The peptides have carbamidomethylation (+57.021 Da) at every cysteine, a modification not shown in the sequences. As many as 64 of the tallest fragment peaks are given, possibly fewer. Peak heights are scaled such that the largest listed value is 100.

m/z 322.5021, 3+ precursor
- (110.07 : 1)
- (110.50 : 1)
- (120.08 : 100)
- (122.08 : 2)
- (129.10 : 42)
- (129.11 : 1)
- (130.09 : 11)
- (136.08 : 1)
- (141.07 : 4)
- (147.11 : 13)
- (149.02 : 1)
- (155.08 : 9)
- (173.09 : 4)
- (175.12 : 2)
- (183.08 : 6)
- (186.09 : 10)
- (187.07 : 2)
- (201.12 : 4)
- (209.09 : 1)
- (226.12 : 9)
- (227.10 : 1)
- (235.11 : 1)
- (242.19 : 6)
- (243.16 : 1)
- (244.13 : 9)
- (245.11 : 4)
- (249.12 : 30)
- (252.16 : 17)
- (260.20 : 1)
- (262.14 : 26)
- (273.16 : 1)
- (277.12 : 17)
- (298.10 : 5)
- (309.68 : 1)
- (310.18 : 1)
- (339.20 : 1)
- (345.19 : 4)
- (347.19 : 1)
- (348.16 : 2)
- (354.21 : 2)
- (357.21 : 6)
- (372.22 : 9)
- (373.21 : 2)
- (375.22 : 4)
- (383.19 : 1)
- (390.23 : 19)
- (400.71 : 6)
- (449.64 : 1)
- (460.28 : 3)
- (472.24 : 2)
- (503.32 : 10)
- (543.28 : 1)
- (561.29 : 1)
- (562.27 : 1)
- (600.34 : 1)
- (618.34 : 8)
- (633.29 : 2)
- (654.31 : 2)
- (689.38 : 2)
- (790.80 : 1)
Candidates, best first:
1. FEADLKDK | 99%
Modifications: none | Cleavages seen: 6 of 7 | From protein: Inhibitor of growth protein 5 (ING5, Q8WYH8) | Protein positions: 107-114 | Organism: Homo sapiens
Matched peaks: 120.08 (immonium F); 129.10 (y(1)-H2O); 130.09 (y(1)-NH3); 147.11 (y(1)); 187.07 (int AD); 242.19 (int LK); 243.16 (y(4)-H2O++); 244.13 (y(2)-H2O); 245.11 (y(2)-NH3); 249.12 (a(2)); 252.16 (y(4)++); 262.14 (y(2)); 277.12 (b(2)); 309.68 (y(5)++); 345.19 (y(6)++); 348.16 (b(3)); 357.21 (int DLK); 372.22 (y(3)-H2O); 373.21 (y(3)-NH3); 390.23 (y(3)); 400.71 (y(7)-H2O++); 472.24 (int DLKD); 503.32 (y(4)); 600.34 (y(5)-H2O); 618.34 (y(5)); 689.38 (y(6))

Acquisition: The origin of the sample is Homo sapiens. Digest: trypsin. Note that fragmentation was by HCD.